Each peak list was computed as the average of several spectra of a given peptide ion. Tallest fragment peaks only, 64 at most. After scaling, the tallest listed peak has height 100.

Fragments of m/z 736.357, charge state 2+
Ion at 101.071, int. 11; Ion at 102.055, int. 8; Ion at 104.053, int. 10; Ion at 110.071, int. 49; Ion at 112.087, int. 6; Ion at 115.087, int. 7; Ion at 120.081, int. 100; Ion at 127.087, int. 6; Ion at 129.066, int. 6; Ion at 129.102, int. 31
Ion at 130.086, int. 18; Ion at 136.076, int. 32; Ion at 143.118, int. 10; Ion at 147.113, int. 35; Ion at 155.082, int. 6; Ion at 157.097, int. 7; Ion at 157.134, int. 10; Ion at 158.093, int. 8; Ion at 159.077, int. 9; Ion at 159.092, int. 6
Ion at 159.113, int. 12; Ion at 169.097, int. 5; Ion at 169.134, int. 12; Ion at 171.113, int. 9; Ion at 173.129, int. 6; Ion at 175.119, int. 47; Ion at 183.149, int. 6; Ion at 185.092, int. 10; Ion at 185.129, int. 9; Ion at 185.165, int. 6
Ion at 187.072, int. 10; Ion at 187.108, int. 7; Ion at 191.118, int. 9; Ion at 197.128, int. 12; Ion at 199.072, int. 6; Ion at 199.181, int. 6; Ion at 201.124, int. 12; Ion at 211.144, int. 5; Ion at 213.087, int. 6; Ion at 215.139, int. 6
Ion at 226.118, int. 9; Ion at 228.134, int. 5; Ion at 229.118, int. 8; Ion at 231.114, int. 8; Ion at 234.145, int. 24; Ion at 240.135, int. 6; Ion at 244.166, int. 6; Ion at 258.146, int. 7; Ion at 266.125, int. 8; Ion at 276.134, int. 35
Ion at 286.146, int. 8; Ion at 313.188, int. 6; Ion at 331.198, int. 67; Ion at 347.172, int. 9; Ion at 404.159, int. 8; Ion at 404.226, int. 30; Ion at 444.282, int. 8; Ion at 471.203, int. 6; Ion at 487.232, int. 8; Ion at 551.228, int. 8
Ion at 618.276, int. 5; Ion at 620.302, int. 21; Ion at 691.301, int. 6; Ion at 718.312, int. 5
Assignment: GAFAM(+15.99)GGMAAFIPSK - medium, 75%; or GAFAMGGM(+15.99)AAFIPSK - very low, 20%
Protein's organism: Escherichia coli
Annotated peaks for the first candidate: y1+ 147.113 | y2+ 234.145 | y3+ 331.198 | y4+ 444.282 | b2+ 129.066 | b3+ 276.134 | b4+ 347.172 | b6+ 551.228 | y1-H2O+ 129.102 | y1-NH3+ 130.086 | y3-H2O+ 313.188 | b6-CH4SO+ 487.232 | a2+ 101.071 | M immonium 104.053 | F immonium 120.081

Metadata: The biological material was derived from Escherichia coli. Fragmentation was done with HCD.